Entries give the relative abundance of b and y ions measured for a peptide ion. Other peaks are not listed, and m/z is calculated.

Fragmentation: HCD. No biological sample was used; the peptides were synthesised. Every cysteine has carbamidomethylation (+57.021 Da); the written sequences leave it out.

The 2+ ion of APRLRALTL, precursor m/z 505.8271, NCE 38
132.102=60% <y1>
169.097=16% <b2>
233.150=100% <y2>
297.695=55% <b5++>
325.198=22% <b3>
333.214=29% <b6++>
389.756=26% <b7++>
421.782=13% <y7++>
440.280=41% <b8++>
470.309=22% <y8++>
573.372=25% <y5>
686.456=73% <y6>

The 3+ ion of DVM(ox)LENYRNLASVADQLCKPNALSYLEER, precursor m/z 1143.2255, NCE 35
175.119=25% <y1>
215.103=9% <b2>
304.162=17% <y2>
362.138=19% <b3>
433.204=6% <y3>
576.261=5% <b9++>
596.304=4% <y10++>
660.351=4% <y11++>
709.352=6% <y5>
796.384=15% <y6>
909.468=10% <y7>
980.505=10% <y8>
1094.548=9% <y9>
1191.600=100% <y10>
1319.695=12% <y11>
1479.726=17% <y12>
1592.774=5% <b14>
1592.810=5% <y13>

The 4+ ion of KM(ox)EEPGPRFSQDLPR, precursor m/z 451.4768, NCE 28
136.589=3% <y2++>
175.119=16% <y1>
193.132=2% <y3++>
267.615=2% <b4++>
272.172=100% <y2>
276.138=4% <b2>
316.141=4% <b5++>
344.652=3% <b6++>
372.537=1% <y9+++>
385.256=28% <y3>
392.522=1% <b10+++>
405.180=8% <b3>
423.895=9% <y11+++>
471.229=3% <b8++>
500.283=40% <y4>
509.775=1% <y8++>
534.223=37% <b4>
544.763=6% <b9++>
558.301=33% <y9++>
586.812=11% <y10++>
588.279=25% <b10++>
635.339=14% <y11++>
652.309=14% <b11++>
688.297=3% <b6>
709.822=65% <b12++>

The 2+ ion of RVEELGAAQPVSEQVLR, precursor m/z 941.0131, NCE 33
175.119=76% <y1>
256.177=4% <b2>
288.203=4% <y2>
385.219=40% <b3>
387.271=4% <y3>
514.262=35% <b4>
515.330=50% <y4>
526.280=5% <b10++>
627.346=12% <b5>
684.367=4% <b6>
684.386=4% <y13++>
731.405=12% <y6>
747.881=4% <b14++>
755.405=13% <b7>
826.442=18% <b8>
927.526=46% <y8>
954.500=100% <b9>
1055.584=11% <y9>
1126.621=16% <y10>
1150.621=22% <b11>
1197.659=9% <y11>
1237.654=8% <b12>
1254.680=26% <y12>
1366.696=27% <b13>
1494.755=3% <b14>
1496.807=16% <y14>
1625.849=3% <y15>
1706.907=5% <b16>

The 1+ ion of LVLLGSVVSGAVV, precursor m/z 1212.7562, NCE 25
213.160=10% <b2>
217.155=1% <y2>
326.244=35% <b3>
345.213=1% <y4>
432.245=7% <y5>
439.328=22% <b4>
496.349=23% <b5>
531.314=12% <y6>
583.381=50% <b6>
630.382=6% <y7>
682.450=100% <b7>
717.414=2% <y8>
774.436=5% <y9>
781.518=75% <b8>
868.550=30% <b9>
887.520=8% <y10>
925.572=19% <b10>
996.609=87% <b11>
1000.604=6% <y11>
1095.677=34% <b12>

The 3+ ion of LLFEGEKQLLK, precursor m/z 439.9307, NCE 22
147.113=3% <y1>
187.144=1% <y3++>
227.175=11% <b2>
260.197=1% <y2>
408.253=3% <y7++>
472.774=3% <y8++>
546.308=100% <y9++>
602.850=47% <y10++>
815.499=2% <y7>
945.504=2% <b8>
1058.588=1% <b9>

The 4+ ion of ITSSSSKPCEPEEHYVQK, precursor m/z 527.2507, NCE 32
147.113=39% <y1>
215.139=67% <b2>
275.171=22% <y2>
337.685=11% <y5++>
374.240=17% <y3>
402.206=8% <y6++>
472.547=9% <y11+++>
515.245=92% <y12+++>
515.254=92% <y8++>
537.303=22% <y4>
544.256=5% <y13+++>
573.267=22% <y14+++>
602.277=38% <y15+++>
631.288=100% <y16+++>
653.963=8% <b17+++>
659.790=5% <y10++>
664.970=29% <y17+++>
674.362=20% <y5>
708.317=87% <y11++>
772.364=19% <y12++>
803.405=14% <y6>
815.880=20% <y13++>
859.396=43% <y14++>
902.912=46% <y15++>
932.447=7% <y7>
946.428=13% <y16++>
1029.500=39% <y8>
1415.626=21% <y11>

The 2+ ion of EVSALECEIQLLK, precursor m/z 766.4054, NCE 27
147.113=23% <y1>
229.118=23% <b2>
260.197=16% <y2>
316.150=10% <b3>
373.281=17% <y3>
387.187=16% <b4>
452.252=1% <y7++>
500.271=10% <b5>
501.340=22% <y4>
516.773=3% <y8++>
573.315=12% <y9++>
608.834=2% <y10++>
614.424=13% <y5>
629.314=4% <b6>
652.350=8% <y11++>
701.884=1% <y12++>
743.466=15% <y6>
789.345=2% <b7>
903.497=68% <y7>
918.387=3% <b8>
1031.471=2% <b9>
1032.539=100% <y8>
1145.623=51% <y9>
1159.530=2% <b10>
1216.661=18% <y10>
1272.614=3% <b11>
1303.693=51% <y11>
1385.698=1% <b12>
1402.761=1% <y12>

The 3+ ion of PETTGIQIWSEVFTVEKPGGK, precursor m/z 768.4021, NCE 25
147.113=5% <y1>
204.134=2% <y2>
227.103=72% <b2>
261.156=6% <y3>
328.150=27% <b3>
358.208=38% <y4>
408.235=11% <y8++>
429.198=11% <b4>
481.769=27% <y9++>
486.219=6% <b5>
486.303=20% <y5>
531.303=11% <y10++>
595.824=4% <y11++>
599.304=43% <b6>
615.346=31% <y6>
639.340=15% <y12++>
714.414=31% <y7>
727.362=26% <b7>
732.380=22% <y13++>
788.922=16% <y14++>
815.462=51% <y8>
840.446=42% <b8>
852.951=33% <y15++>
909.493=14% <y16++>
938.004=36% <y17++>
962.531=63% <y9>
988.528=37% <y18++>
1026.526=13% <b9>
1039.052=100% <y19++>
1061.599=15% <y10>
1103.573=24% <y20++>
1190.642=9% <y11>
1242.600=19% <b11>
1277.674=16% <y12>
1341.668=13% <b12>
1463.753=8% <y13>

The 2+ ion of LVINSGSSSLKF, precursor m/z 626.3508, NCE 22
166.086=7% <y1>
213.160=100% <b2>
294.181=17% <y2>
326.244=18% <b3>
407.265=2% <y3>
440.287=7% <b4>
463.733=1% <y9++>
494.297=3% <y4>
520.275=49% <y10++>
527.319=6% <b5>
543.811=8% <b11++>
569.809=3% <y11++>
581.329=3% <y5>
584.340=1% <b6>
668.361=3% <y6>
671.372=1% <b7>
725.383=11% <y7>
758.404=1% <b8>
812.415=15% <y8>
845.436=1% <b9>
926.458=33% <y9>
958.520=5% <b10>
1039.542=54% <y10>
1086.615=2% <b11>
1138.610=3% <y11>

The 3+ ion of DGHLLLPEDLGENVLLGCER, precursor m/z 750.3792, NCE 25
175.119=6% <y1>
304.162=5% <y2>
310.115=4% <b3>
317.652=3% <y5++>
325.187=4% <b6++>
373.713=2% <b7++>
374.195=6% <y6++>
423.199=6% <b4>
438.235=7% <b8++>
464.192=9% <y3>
480.750=3% <y8++>
495.748=11% <b9++>
521.214=100% <y4>
536.283=20% <b5>
552.290=6% <b10++>
580.801=13% <b11++>
630.324=3% <y11++>
634.298=64% <y5>
645.322=13% <b12++>
649.367=57% <b6>
702.344=24% <b13++>
747.382=76% <y6>
751.878=60% <b14++>
808.420=15% <b15++>
846.450=10% <y7>
857.427=5% <y15++>
864.962=5% <b16++>
875.462=5% <b8>
960.493=11% <y8>
990.489=12% <b9>
1103.573=7% <b10>
1146.557=7% <y10>
1160.595=8% <b11>
1289.637=10% <b12>
1403.680=3% <b13>